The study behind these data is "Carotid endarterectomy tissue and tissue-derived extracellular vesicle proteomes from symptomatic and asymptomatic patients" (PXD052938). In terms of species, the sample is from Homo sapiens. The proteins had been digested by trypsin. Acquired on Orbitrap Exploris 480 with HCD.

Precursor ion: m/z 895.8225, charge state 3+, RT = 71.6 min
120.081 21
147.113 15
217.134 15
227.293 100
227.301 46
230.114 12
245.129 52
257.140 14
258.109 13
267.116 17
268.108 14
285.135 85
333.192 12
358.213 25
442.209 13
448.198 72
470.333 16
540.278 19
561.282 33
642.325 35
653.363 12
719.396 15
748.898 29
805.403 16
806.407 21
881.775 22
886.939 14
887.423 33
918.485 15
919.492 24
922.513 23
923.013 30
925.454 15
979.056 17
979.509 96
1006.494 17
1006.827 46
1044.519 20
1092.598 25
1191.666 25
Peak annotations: 719.396 [y6], 979.509 [y8 +PY], 1092.598 [y9 +I], 1191.666 [y10 +V], 922.513 [y16++], 979.056 [y17++ +I], 258.109 [b2 +QE], 230.114 [a2], 923.013 [y16++ 13C]
Interpretation: QEWTAIIPNSQLIVIPYPHNVPR (0.90)
Elemental formula: C125H193N33O33
Monoisotopic mass: 2684.4439 Da
Bond coverage: 7 of 22
Taxon: Homo sapiens
Stretches of unproven order: Q1-E2, W3-I6, P8-I13, P16-Y17, P18-R23